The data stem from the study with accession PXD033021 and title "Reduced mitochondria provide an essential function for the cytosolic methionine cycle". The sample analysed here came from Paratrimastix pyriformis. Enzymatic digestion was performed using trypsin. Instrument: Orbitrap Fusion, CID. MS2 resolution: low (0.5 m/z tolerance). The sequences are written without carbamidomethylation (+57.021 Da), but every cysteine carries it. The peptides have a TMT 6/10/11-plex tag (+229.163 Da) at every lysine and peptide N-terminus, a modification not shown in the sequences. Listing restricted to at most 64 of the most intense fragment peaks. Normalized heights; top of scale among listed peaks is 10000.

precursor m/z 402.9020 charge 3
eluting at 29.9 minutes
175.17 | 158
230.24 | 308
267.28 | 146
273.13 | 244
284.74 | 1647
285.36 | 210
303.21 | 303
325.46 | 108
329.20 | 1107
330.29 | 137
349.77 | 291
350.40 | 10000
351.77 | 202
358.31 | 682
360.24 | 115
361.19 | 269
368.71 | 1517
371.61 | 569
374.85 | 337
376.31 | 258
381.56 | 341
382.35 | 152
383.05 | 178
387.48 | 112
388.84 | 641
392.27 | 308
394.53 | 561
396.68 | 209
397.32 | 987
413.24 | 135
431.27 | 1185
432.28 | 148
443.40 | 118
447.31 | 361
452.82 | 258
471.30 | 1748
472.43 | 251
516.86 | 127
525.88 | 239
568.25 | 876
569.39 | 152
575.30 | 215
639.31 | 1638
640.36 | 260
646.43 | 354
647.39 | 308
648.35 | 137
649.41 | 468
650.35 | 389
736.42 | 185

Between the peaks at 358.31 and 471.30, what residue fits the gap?
The peaks are 112.99 apart, matching leucine or isoleucine (L/I) with residue mass 113.08.

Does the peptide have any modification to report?
The answer is no.

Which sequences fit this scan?
  GAIPAHQQR, 99%

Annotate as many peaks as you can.
303.21 [y2 +QR], 431.27 [y3 +Q], 568.25 [y4 +H], 368.71 [y6²⁺ +PA], 358.31 [b2 +GA], 471.30 [b3 +I], 388.84 [b6²⁺ +PAH], 452.82 [b7²⁺ +Q], 284.74 [y4²⁺ or b4²⁺], 639.31 [y5 or b5], 397.32 [precursor-H2O³⁺], 432.28 [y3 M+1], 472.43 [b3 M+1], 569.39 [y4 M+1]

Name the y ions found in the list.
y2, y3, y4 and y6.